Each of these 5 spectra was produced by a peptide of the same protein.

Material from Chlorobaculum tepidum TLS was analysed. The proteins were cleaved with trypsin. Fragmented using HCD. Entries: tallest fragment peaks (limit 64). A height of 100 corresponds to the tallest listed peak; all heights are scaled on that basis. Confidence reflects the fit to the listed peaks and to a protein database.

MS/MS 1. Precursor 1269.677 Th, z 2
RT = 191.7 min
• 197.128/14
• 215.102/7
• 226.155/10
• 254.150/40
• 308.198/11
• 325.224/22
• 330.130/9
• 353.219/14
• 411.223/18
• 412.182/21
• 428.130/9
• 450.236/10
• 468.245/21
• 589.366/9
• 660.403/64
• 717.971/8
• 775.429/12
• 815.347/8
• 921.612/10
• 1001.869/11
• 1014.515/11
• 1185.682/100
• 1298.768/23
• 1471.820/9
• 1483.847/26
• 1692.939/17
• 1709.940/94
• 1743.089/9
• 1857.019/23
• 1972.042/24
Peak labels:
197.128 PV internal
215.102 VD internal
226.155 a3
254.150 b3
325.224 a4
330.130 DVD internal
353.219 b4
411.223 PVVD internal
412.182 PEGQ internal
450.236 b5-H2O
468.245 b5
589.366 y5
660.403 y6
775.429 y7
1185.682 y11
1298.768 y12
1483.847 y14
1709.940 y16
1857.019 y17
1972.042 y18
Putative peptide: GPVVDVDFPEGQLPSILDALTVTR
Match confidence: 99%

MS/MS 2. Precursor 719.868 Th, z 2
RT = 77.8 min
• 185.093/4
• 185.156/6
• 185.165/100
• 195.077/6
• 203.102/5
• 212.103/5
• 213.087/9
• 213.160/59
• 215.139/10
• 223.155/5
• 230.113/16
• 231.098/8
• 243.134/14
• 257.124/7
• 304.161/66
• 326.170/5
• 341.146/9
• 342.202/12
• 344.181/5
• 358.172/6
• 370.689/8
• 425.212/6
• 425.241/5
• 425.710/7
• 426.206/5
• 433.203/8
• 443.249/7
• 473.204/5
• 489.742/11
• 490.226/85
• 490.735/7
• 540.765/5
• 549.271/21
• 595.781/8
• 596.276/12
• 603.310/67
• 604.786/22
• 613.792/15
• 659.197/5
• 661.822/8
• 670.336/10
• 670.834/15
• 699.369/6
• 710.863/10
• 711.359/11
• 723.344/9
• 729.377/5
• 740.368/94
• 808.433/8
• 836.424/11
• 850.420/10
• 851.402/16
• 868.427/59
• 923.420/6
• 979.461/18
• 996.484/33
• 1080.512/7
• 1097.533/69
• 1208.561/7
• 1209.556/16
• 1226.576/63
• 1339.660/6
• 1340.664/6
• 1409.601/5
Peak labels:
185.165 a2
203.102 ET-CO internal
212.103 TQ-H2O internal
213.087 ET-H2O internal
213.160 b2
215.139 LE-CO internal
230.113 TQ internal
231.098 ET internal
243.134 LE internal
257.124 QQ internal
304.161 y2
326.170 LET-H2O internal
342.202 b3
344.181 LET internal
358.172 TQQ internal
370.689 y6(2+)
425.241 b4-H2O
425.710 y7-H2O(2+)
426.206 y7-NH3(2+)
433.203 y3
443.249 b4
473.204 y4-NH3
489.742 y8-H2O(2+)
490.226 y4
549.271 y9(2+)
603.310 y5
604.786 y10-H2O(2+)
613.792 y10(2+)
661.822 y11-NH3(2+)
670.336 y11(2+)
670.834 y11(2+) iso1
699.369 b6
710.863 parent-H2O(2+)
711.359 parent-NH3(2+)
723.344 y6-NH3
740.368 y6
808.433 a7
836.424 b7
850.420 y7-H2O
851.402 y7-NH3
868.427 y7
979.461 y8-NH3
996.484 y8
1080.512 y9-NH3
1097.533 y9
1208.561 y10-H2O
1209.556 y10-NH3
1226.576 y10
1339.660 y11
1340.664 y11 iso1
Putative peptide: VLETQQHLGEER
Match confidence: 99%

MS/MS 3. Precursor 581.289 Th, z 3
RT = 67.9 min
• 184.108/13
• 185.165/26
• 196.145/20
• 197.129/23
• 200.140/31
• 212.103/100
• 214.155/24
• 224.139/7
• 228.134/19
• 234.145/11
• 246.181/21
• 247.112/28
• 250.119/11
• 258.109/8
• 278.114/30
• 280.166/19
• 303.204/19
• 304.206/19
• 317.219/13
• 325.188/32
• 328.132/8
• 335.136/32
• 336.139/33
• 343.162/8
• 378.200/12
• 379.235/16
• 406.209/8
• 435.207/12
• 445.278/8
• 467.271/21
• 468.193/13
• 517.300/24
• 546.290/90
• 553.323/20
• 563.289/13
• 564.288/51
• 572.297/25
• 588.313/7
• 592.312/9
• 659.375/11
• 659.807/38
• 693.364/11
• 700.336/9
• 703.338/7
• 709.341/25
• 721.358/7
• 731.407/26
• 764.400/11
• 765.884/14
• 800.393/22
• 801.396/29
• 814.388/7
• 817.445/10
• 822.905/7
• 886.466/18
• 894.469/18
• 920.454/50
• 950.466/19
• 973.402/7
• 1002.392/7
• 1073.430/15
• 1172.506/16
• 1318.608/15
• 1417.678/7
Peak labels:
184.108 a2
212.103 b2
246.181 y2
317.219 y3
325.188 b3
445.278 y4
659.807 y12(2+)
700.336 y13-H2O(2+)
709.341 y13(2+)
731.407 y7
765.884 y14(2+)
814.388 y15-NH3(2+)
822.905 y15(2+)
894.469 y8
1318.608 y12
1417.678 y13
Putative peptide: PNIVGDDHYNTAQAVK
Match confidence: 99%

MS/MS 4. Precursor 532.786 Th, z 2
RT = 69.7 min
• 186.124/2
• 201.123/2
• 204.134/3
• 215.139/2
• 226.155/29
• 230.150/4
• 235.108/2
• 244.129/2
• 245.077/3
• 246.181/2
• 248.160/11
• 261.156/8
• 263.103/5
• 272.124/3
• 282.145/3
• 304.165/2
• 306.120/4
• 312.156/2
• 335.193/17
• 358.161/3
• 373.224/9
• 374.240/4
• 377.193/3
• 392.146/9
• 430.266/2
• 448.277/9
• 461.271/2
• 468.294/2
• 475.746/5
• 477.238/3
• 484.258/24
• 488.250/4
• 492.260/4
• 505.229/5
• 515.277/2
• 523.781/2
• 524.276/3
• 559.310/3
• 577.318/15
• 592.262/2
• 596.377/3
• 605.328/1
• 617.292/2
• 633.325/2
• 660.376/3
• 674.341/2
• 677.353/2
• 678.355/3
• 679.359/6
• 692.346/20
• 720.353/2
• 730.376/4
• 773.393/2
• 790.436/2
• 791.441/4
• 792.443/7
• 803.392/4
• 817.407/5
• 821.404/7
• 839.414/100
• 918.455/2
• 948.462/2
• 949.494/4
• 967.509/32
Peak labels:
201.123 LS internal
226.155 b2
230.150 y2-H2O
235.108 FD-CO internal
245.077 DE internal
248.160 y2
263.103 FD internal
335.193 y3
358.161 DEL internal
373.224 b3
392.146 FDE internal
430.266 y4-H2O
448.277 y4
475.746 y8-NH3(2+)
484.258 y8(2+)
488.250 b4
505.229 FDEL internal
523.781 parent-H2O(2+)
524.276 parent-NH3(2+)
559.310 y5-H2O
577.318 y5
617.292 b5
674.341 y6-H2O
692.346 y6
730.376 b6
817.407 b7
821.404 y7-H2O
839.414 y7
918.455 b8
949.494 y8-H2O
967.509 y8
Putative peptide: PKFDELSTK
Match confidence: 99%

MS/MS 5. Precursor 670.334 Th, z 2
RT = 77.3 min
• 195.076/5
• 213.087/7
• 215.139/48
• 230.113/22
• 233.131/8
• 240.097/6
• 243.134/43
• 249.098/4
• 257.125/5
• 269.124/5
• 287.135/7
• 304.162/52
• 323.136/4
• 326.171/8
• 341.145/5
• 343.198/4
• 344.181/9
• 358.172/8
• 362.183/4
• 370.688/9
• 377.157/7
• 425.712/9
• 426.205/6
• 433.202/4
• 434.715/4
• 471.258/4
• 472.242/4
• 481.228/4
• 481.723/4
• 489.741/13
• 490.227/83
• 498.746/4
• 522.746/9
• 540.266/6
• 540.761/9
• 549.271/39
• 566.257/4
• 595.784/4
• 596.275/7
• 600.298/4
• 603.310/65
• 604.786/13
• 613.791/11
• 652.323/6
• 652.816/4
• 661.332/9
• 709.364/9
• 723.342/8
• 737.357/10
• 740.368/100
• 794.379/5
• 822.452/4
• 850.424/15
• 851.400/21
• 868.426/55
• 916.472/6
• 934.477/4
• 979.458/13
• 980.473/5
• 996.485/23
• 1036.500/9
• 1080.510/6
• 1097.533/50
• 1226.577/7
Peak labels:
215.139 a2
230.113 TQ internal
243.134 b2
257.125 QQ internal
287.135 y2-NH3
304.162 y2
326.171 b3-H2O
344.181 b3
358.172 TQQ internal
370.688 y6(2+)
425.712 y7-H2O(2+)
426.205 y7-NH3(2+)
433.202 y3
434.715 y7(2+)
472.242 b4
489.741 y8-H2O(2+)
490.227 y4
498.746 y8(2+)
540.266 y9-H2O(2+)
540.761 y9-NH3(2+)
549.271 y9(2+)
600.298 b5
603.310 y5
604.786 y10-H2O(2+)
613.791 y10(2+)
661.332 parent-H2O(2+)
709.364 a6
723.342 y6-NH3
737.357 b6
740.368 y6
851.400 y7-NH3
868.426 y7
979.458 y8-NH3
996.485 y8
1036.500 b9
1080.510 y9-NH3
1097.533 y9
1226.577 y10
Putative peptide: LETQQHLGEER
Match confidence: 99%

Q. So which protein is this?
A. ATP synthase subunit beta 2 (atpD2, Q8KAC9).

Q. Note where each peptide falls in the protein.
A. GPVVDVDFPEGQLPSILDALTVTR (11-34), VLETQQHLGEER (41-52), LETQQHLGEER (42-52), PKFDELSTK (116-124), PNIVGDDHYNTAQAVK (349-364).

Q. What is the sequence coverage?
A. 61/462 residues (13%).